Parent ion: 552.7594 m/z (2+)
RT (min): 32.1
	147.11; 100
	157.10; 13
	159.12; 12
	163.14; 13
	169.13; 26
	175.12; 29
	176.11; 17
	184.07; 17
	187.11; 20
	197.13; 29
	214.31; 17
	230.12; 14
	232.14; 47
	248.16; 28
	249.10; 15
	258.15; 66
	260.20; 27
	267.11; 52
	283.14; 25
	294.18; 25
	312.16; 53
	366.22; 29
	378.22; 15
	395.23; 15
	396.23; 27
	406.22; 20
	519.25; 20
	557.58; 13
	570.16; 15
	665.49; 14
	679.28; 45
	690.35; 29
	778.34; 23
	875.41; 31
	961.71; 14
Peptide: AGTPVC[Carbamidomethyl]ATN[Deamidated]GR
Confidence: 98%
Calculated mass: 1103.5030 Da
Bond coverage: 6 of 10
Protein match: Complement factor I (Cfi, Q9WUW3)
Position in protein: 73-83
Precursor neutral mass: 1103.504 Da
Residues whose order the peaks leave open: A1-T3, A7-N9
Explained peaks:
  175.12 y_1
  230.12 b_3
  232.14 y_2
  519.25 y_5
  679.28 y_6
  778.34 y_7
  875.41 y_8

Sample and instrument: The sample material stems from Rattus norvegicus. Conditions of this sample: strain: Sprague-Dawley; material: liver; treatment: none (standard diet alone); dose: 0 mg/kg body weight; medium: standard diet; time: 12 weeks. Proteolysis: trypsin. Data were collected with HCD fragmentation on Q Exactive.